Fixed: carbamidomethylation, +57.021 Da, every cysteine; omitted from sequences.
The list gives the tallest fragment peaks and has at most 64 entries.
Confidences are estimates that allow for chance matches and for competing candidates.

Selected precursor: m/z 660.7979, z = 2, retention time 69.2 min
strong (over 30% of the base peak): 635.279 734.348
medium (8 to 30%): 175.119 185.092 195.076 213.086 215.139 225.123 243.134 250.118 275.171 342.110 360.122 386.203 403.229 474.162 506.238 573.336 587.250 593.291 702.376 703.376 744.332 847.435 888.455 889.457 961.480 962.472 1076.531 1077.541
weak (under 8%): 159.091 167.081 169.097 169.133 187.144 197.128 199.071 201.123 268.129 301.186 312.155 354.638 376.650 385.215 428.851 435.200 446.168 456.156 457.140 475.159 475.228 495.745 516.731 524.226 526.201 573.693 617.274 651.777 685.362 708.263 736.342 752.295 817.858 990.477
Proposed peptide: [Acetyl]-EGMNIVEAMER (very strong)
PTMs: acetylation on the N-terminus
Error: -2.8 ppm
Share of listed intensity explained: 49%
Protein match: Peptidyl-prolyl cis-trans isomerase A (PPIA, P62937)
Organism: Homo sapiens
Annotation: 175.119: y(1) | 342.110: b(3)-H2O | 360.122: b(3) | 435.200: y(3) | 446.168: a(4) | 456.156: b(4)-H2O | 457.140: b(4)-NH3 | 474.162: b(4) | 506.238: y(4) | 587.250: b(5) | 617.274: y(5)-H2O | 635.279: y(5) | 734.348: y(6) | 847.435: y(7) | 961.480: y(8)

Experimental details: Sample source (organism): Homo sapiens. The digesting enzyme was trypsin. Note that fragmentation was by HCD.